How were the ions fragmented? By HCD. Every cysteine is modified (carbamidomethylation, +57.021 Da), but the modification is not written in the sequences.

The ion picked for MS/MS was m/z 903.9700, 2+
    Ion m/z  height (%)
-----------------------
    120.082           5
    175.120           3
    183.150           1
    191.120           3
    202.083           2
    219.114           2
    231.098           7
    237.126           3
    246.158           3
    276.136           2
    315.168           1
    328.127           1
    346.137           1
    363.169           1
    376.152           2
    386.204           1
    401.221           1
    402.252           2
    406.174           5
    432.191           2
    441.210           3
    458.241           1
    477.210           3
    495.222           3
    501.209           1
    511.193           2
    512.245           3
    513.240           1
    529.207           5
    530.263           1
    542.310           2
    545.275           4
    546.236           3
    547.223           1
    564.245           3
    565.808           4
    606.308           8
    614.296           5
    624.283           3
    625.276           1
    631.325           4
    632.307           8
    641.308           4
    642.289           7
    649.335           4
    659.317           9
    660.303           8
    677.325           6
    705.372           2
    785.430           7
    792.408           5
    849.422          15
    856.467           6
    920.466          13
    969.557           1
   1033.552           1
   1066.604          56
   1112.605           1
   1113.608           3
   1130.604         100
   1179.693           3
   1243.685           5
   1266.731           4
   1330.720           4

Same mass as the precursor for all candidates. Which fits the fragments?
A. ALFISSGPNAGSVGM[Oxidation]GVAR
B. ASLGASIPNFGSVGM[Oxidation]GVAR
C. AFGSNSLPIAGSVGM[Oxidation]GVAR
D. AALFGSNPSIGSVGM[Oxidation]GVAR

Candidate C, AFGSNSLPIAGSVGM[Oxidation]GVAR. Matched ions (b and y): 8 for A, 7 for B, 19 for C and 7 for D.

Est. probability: 99%
Marked peaks:
- imm F, 120.082
- y1+, 175.120
- a2+, 191.120
- internal-SN, 202.083
- b2+, 219.114
- y2+, 246.158
- b3+, 276.136
- internal-NSL, 315.168
- internal-GSNS, 346.137
- b4+, 363.169
- y4+, 402.252
- internal-FGSN, 406.174
- b5+, 477.210
- y6-CH4SO+, 542.310
- b6-H2O+, 546.236
- b6-NH3+, 547.223
- b6+, 564.245
- y12++, 565.808
- y6+, 606.308
- a7+, 649.335
- b7-H2O+, 659.317
- b7-NH3+, 660.303
- b7+, 677.325
- y7+, 705.372
- y9-CH4SO+, 785.430
- y8+, 792.408
- y9+, 849.422
- y10-CH4SO+, 856.467
- y10+, 920.466
- y11-CH4SO+, 969.557
- y11+, 1033.552
- y12-CH4SO+, 1066.604
- y12-H2O+, 1112.605
- y12+, 1130.604
- y13-CH4SO+, 1179.693
- y13+, 1243.685
- y14-CH4SO+, 1266.731
- y14+, 1330.720